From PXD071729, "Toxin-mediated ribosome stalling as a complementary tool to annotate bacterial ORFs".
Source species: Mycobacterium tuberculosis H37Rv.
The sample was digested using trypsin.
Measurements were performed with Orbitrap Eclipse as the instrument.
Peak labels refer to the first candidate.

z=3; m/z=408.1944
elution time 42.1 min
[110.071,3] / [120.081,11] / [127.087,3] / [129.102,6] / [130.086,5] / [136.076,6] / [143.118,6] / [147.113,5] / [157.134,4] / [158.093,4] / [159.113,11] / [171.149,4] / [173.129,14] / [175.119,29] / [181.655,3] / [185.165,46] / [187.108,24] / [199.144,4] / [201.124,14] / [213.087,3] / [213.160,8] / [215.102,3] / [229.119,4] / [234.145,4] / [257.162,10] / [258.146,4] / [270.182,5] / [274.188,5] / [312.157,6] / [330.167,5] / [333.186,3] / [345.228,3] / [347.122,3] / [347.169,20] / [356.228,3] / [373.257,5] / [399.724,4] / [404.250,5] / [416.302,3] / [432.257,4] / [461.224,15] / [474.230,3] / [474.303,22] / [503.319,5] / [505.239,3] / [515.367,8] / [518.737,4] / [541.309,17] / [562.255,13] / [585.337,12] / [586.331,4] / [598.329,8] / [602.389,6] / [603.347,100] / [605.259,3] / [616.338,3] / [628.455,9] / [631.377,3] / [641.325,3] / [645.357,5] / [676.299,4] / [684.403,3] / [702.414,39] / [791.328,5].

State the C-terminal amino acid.
Arginine, symbol R.

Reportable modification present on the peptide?
Yes, list carbamidomethylation on C8.

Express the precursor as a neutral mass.
Multiplying (m/z − 1.00728) by 3 gives a neutral mass of 1221.561 Da.

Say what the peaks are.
{"175.119": "y1", "347.169": "y5++", "461.224": "y7++", "518.737": "y8++", "562.255": "y9++", "187.108": "b2", "158.093": "y1-NH3", "474.230": "y3-NH3", "676.299": "y5-NH3", "791.328": "y6-NH3", "159.113": "a2"}

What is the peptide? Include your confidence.
VSDLDAMC[+57.0215]RR
Confidence: firm
Likely interfering peptide: IVETVVR [z=2] - b2 213.160, y2 274.188, y3 373.257, y4 474.303, y5 603.347, y6 702.414